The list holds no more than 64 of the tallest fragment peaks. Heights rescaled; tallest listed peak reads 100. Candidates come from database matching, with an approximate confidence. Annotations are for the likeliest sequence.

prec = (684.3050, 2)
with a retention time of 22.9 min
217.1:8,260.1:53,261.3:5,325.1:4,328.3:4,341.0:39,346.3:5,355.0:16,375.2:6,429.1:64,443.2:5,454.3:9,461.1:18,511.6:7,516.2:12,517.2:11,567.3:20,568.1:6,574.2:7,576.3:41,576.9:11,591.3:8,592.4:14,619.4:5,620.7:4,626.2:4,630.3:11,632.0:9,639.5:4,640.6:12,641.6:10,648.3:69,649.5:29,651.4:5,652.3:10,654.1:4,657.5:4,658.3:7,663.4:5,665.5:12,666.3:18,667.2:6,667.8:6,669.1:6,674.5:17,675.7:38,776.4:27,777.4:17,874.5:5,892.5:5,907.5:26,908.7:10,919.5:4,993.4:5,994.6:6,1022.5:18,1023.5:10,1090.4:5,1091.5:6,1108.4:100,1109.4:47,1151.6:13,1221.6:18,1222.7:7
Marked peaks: 260.1 (y2 +LK); 375.2 (y3 +D); 591.3 (y5 +SE); 648.3 (y6 +G); 776.4 (y7 +K); 907.5 (y8 +M); 454.3 (y8 2+); 1022.5 (y9 +D); 1151.6 (y10 +E); 576.3 (y10 2+); 217.1 (b2 +SE); 346.3 (b3 +E); 461.1 (b4 +D); 592.4 (b5 +M); 993.4 (b9); 1108.4 (b10 +D); 1221.6 (b11 +L); 630.3 (y6-H2O); 567.3 (y10-H2O 2+); 632.0 (y11-H2O 2+); 443.2 (b4-H2O); 574.2 (b5-H2O); 1090.4 (b10-H2O); 1091.5 (b10-NH3); 675.7 (parent-H2O 2+); 649.5 (y6 iso1); 777.4 (y7 iso1); 908.7 (y8 iso1); 1023.5 (y9 iso1); 1109.4 (b10 iso1); 1222.7 (b11 iso1)
Leading candidate: SEEDMKGSEDLK
P(correct): 99%
Modifications: none | Formula: C54H90N14O25S | Theoretical neutral mass: 1366.5922 Da | Precursor error: +2.4 ppm | Matched intensity: 66% | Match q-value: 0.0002 | From protein: Myoglobin (Mb, P04247) | Residues: 52-63 | Species: Mus musculus | Neutral mass: 1366.595 Da | Order not fixed by the main ion series: S1-E2, S8-E9

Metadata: The origin of the sample is Mus musculus. For digestion, trypsin was used. These are CID spectra acquired on LTQ Orbitrap Elite. MS2 resolution: low (0.5 m/z tolerance).